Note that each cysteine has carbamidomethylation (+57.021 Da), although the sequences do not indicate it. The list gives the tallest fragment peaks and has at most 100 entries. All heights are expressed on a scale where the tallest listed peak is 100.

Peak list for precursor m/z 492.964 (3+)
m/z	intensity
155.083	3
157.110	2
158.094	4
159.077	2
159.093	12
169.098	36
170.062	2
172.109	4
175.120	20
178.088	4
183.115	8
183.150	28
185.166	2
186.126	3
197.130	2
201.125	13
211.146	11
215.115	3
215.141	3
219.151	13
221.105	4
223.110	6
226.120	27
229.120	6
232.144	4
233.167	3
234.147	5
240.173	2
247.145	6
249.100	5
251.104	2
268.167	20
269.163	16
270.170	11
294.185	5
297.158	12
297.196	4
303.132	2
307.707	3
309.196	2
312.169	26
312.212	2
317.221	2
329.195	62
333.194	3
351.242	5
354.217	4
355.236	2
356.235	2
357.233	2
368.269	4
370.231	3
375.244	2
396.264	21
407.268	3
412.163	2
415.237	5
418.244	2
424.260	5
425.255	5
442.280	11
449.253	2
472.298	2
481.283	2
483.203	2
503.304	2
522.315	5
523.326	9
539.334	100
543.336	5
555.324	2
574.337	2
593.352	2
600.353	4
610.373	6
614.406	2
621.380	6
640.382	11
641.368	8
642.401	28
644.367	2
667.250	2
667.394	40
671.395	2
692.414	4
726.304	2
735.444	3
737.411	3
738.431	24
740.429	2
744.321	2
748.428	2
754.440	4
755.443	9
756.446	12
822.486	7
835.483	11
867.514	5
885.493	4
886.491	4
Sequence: FVKPAVPAGAPLPGR
Probability correct: 99%
Calculated monoisotopic mass: 1475.8613 Da
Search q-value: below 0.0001
Neutral mass: 1475.870 Da
Matched peaks: {"155.08": "internal PG", "157.11": "y1-H2O", "158.09": "y1-NH3", "169.10": "internal PA", "175.12": "y1", "183.15": "internal PL-CO", "197.13": "internal VP", "211.15": "internal PL", "215.12": "y2-NH3", "219.15": "a2", "226.12": "internal PAG", "232.14": "y2", "247.15": "b2", "268.17": "internal PAV", "270.17": "y5 2+", "297.16": "internal PAGA", "297.20": "internal KPA", "312.17": "y3-NH3", "329.20": "y3", "357.23": "b3-H2O", "370.23": "b7 2+", "375.24": "b3", "396.26": "internal VKPA", "418.24": "y9 2+", "425.26": "y4-NH3", "442.28": "y4", "472.30": "b4", "503.30": "y11 2+", "539.33": "y5", "543.34": "b5", "593.35": "y6-NH3", "610.37": "y6", "614.41": "a6", "642.40": "b6", "667.39": "y7", "738.43": "y8", "835.48": "y9", "867.51": "b9"}

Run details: The sample under study is from Bombyx mori. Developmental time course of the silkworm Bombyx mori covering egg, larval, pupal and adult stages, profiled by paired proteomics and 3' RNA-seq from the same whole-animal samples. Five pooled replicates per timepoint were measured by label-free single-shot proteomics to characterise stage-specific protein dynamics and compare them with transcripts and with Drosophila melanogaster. Conditions of this sample: material: whole animal; time: egg, freshly laid (white); stage: egg. Proteins were proteolysed with trypsin. Instrument: Orbitrap Exploris 480 (fragmentation by HCD).